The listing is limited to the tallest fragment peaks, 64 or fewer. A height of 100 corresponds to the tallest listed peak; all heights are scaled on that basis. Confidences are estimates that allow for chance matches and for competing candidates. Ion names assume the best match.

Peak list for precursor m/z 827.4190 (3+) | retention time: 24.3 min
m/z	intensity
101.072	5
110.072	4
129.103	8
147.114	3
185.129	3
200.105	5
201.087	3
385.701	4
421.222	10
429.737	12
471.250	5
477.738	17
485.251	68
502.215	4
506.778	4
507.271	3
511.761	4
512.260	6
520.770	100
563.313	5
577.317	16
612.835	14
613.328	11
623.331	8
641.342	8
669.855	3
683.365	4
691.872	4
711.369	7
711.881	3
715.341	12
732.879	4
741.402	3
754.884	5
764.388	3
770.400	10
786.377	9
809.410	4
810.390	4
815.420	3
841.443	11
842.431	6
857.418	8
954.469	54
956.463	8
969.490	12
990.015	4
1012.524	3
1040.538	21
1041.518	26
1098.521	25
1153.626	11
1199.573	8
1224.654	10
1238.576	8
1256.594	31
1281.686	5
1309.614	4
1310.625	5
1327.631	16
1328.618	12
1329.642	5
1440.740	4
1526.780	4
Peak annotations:
* 502.215 = y5+
* 715.341 = y7+
* 786.377 = y8+
* 857.418 = y9+
* 954.469 = y10+
* 477.738 = y10++
* 1098.521 = y12+
* 1199.573 = y13+
* 1256.594 = y14+
* 1327.631 = y15+
* 623.331 = b5+
* 770.400 = b6+
* 385.701 = b6++
* 841.443 = b7+
* 421.222 = b7++
* 969.490 = b8+
* 485.251 = b8++
* 1040.538 = b9+
* 520.770 = b9++
* 1153.626 = b10+
* 577.317 = b10++
* 1224.654 = b11+
* 612.835 = b11++
* 1281.686 = b12+
* 641.342 = b12++
* 691.872 = b13++
* 1526.780 = b15+
* 990.015 = b20++
* 201.087 = y2-H2O+
* 1238.576 = y14-H2O+
* 1309.614 = y15-H2O+
* 511.761 = b9-H2O++
* 512.260 = b9-NH3++
* 711.369 = b14-H2O++
* 754.884 = b15-H2O++
* 185.129 = int(AL)
* 200.105 = int(AQ)
* 101.072 = imm Q
* 110.072 = imm H
* 1310.625 = y15-H2O+ isotope
Candidate: RHETVFAQALAGTGSPAAGRPDAEA (99%)
Monoisotopic mass: 2479.2204 Da
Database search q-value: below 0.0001
Observed mass: 2479.235 Da
Order not fixed by the main ion series: R1-V5, G14-S15, G19-R20, P21-A25

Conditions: The proteins were cleaved with trypsin. Recorded with HCD fragmentation (instrument: Orbitrap Exploris 480).